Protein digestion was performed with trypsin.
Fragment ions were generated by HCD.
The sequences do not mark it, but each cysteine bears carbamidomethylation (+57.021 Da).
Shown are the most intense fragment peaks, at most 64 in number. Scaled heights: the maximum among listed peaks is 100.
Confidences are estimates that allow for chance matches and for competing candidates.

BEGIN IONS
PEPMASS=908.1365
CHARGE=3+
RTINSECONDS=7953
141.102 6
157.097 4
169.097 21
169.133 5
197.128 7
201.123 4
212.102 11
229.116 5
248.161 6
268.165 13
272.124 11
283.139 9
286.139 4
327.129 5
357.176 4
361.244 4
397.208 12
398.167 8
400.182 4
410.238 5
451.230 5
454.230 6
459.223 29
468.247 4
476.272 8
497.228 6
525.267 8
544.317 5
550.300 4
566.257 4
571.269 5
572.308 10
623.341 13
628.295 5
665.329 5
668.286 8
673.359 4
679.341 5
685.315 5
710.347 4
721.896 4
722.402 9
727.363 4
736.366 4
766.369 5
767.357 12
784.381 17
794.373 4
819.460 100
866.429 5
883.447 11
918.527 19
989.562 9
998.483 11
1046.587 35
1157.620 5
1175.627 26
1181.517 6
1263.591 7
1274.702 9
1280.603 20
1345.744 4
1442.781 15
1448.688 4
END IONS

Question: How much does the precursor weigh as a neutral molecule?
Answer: Neutral mass: 2721.388 Da; formula: (m/z − 1.00728) × 3.

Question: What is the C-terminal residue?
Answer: Lysine, symbol K.

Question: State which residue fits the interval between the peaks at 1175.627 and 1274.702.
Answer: The peaks are 99.075 apart, matching valine (V) with residue mass 99.068.

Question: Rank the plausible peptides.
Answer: GVDLGENVVDPNAPAVEGAVPVFDITK
Certainty: very strong, 99%

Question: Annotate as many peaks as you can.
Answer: internal AP-CO 141.102, b2 157.097, internal AP 169.097, internal VP-CO 169.133, internal VP 197.128, internal DL-CO 201.123, internal PN 212.102, internal DL 229.116, y2 248.161, internal PAV 268.165, b3 272.124, internal PNA 283.139, internal DLG 286.139, internal DPN 327.129, internal AVEG 357.176, y3 361.244, internal PAVE 397.208, internal DPNA 398.167, internal GENV 400.182, y7^2 410.238, internal PNAPA 451.230, internal PAVEG 454.230, internal PVFD 459.223, y4 476.272, internal PAVEGA 525.267, internal PNAPAV 550.300, b6 571.269, internal PVFDI 572.308, y5 623.341, b7-NH3 668.286, y13^2 673.359, b7 685.315, y14^2 721.896, y6 722.402, b8-H2O 766.369, b8-NH3 767.357, b8 784.381, y7 819.460, b9-NH3 866.429, b9 883.447, y8 918.527, y9 989.562, b10 998.483, y10 1046.587, y11-H2O 1157.620, y11 1175.627, b13-NH3 1263.591, y12 1274.702, b13 1280.603, y13 1345.744, y14 1442.781, b15 1448.688

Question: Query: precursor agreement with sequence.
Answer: Calculated m/z 908.1360 implies an error of +0.6 ppm.

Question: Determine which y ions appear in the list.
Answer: y2, y3, y4, y5, y6, y7, y8, y9, y10, y11, y12, y13 and y14.

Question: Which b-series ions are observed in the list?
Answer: b2, b3, b6, b7, b8, b9, b10, b13 and b15.